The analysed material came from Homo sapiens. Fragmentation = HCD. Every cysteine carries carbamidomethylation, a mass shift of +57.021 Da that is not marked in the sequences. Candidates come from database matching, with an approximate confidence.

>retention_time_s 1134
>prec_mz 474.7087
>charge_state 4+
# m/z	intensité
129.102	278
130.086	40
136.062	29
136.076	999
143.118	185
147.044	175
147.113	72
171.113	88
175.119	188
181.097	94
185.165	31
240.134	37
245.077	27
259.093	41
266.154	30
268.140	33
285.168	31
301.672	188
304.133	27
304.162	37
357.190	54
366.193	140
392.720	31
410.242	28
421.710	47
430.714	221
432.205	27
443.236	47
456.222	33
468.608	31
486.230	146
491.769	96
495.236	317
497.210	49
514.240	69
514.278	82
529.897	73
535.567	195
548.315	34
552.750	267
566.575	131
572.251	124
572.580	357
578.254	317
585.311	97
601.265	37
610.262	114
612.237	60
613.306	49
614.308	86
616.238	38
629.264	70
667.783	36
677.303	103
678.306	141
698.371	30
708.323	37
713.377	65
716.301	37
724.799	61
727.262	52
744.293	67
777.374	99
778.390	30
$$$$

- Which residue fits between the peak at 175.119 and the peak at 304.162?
  The two peaks differ by 129.043; this matches glutamate (E), residue mass 129.043.

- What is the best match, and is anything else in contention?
  YQRNDDDEEEAARER
ID confidence: 0.99
Other contenders: none close

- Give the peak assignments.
  136.076: imm(Y)
175.119: y(1)
245.077: int. DE
259.093: int. EE
266.154: y(4)^2
285.168: int. QR
301.672: y(5)^2
304.162: y(2)
357.190: y(6)-H2O^2
366.193: y(6)^2
421.710: y(7)-H2O^2
430.714: y(7)^2
443.236: y(3)-NH3
486.230: y(8)-H2O^2
495.236: y(8)^2
514.240: int. QRND
514.278: y(4)-NH3
535.567: y(13)^3
552.750: y(9)^2
578.254: y(14)^3
585.311: y(5)-NH3
610.262: y(10)^2
677.303: b(5)
724.799: y(12)^2

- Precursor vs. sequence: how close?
  The computed m/z is 474.7083; the error is therefore +0.8 ppm.

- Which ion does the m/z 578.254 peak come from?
  m/z 578.254 = y(14)^3; the last 14 residues (QRNDDDEEEAARER), charge 3+.

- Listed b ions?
  b5.